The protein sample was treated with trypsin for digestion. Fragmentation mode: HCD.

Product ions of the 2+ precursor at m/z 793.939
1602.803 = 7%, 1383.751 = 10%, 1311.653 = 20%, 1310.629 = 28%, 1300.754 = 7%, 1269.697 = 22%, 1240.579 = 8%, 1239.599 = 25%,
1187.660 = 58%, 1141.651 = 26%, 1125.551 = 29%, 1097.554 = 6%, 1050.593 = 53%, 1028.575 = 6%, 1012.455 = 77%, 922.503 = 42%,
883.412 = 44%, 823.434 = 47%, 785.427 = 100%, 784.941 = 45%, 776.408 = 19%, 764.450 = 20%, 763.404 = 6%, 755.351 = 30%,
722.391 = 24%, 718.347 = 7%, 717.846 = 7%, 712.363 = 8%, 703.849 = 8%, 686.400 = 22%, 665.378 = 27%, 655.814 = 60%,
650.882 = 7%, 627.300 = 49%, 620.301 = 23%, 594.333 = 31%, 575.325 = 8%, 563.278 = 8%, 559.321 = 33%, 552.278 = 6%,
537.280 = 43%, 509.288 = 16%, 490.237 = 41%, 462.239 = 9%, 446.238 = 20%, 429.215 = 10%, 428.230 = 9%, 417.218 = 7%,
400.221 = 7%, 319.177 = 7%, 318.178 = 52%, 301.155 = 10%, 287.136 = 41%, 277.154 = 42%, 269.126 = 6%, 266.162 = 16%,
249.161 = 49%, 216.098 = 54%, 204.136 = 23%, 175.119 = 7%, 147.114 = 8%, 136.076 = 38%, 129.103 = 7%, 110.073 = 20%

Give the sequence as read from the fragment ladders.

With a charge of 2+, the precursor at m/z 793.939 amounts to 1585.863 Da as a neutral molecule.

The y ions, taken from the C-terminus, build up from water plus a proton (19.018):
y1 147.114: +128.096 = K
y2 204.136: +57.022 = G
y3 318.178: +114.042 = N
y4 446.238: +128.060 = Q
y5 559.321: +113.083 = L/I
y6 722.391: +163.070 = Y
y7 823.434: +101.043 = T
y8 922.503: +99.069 = V
y9 1050.593: +128.090 = K
y10 1187.660: +137.067 = H
y11 1300.754: +113.094 = L/I
From the last y ion to the intact peptide (MH+): 286.12 = unidentified residues

The b series is read from the N-terminus and starts from a proton (1.007):
b2 216.098: +215.091 = maybe N + T, or Q + S; order not shown
b3 287.136: +71.038 = A
b4 400.221: +113.085 = L/I
b5 537.280: +137.059 = H
b6 665.378: +128.098 = K
b7 764.450: +99.072 = V
b9 1028.575: +264.125 = maybe T + Y; order not shown
b10 1141.651: +113.076 = L/I
b11 1269.697: +128.046 = Q
b12 1383.751: +114.054 = N
Gap from the last b ion to MH+ - H2O: 185.11 = maybe G + K; order not shown

Together the steps give [gap 215.091]ALHKVTYLQNGK, with each open stretch written as its mass. Leu and Ile weigh the same, so both are written L.

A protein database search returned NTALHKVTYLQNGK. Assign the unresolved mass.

215.091: NT, 215.091 by calculation
The peptide's calculated mass is 1585.858 Da.

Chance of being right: 99%
Ions assigned:
147.114 → y1 +K
204.136 → y2 +G
318.178 → y3 +N
446.238 → y4 +Q
559.321 → y5 +L
722.391 → y6 +Y
823.434 → y7 +T
922.503 → y8 +V
1050.593 → y9 +K
1187.660 → y10 +H
594.333 → y10 2+
1300.754 → y11 +L
650.882 → y11 2+
686.400 → y12 2+ +A
216.098 → b2 +NT
287.136 → b3 +A
400.221 → b4 +L
537.280 → b5 +H
665.378 → b6 +K
764.450 → b7 +V
1028.575 → b9 +TY
1141.651 → b10 +L
1269.697 → b11 +Q
1383.751 → b12 +N
129.103 → y1-H2O
301.155 → y3-NH3
428.230 → y4-H2O
429.215 → y4-NH3
269.126 → b3-H2O
712.363 → b13-NH3 2+
509.288 → a5
784.941 → precursor-H2O 2+
785.427 → precursor-NH3 2+
249.161 → int YL-CO
266.162 → int HK
277.154 → int YL
110.073 → immonium H
136.076 → immonium Y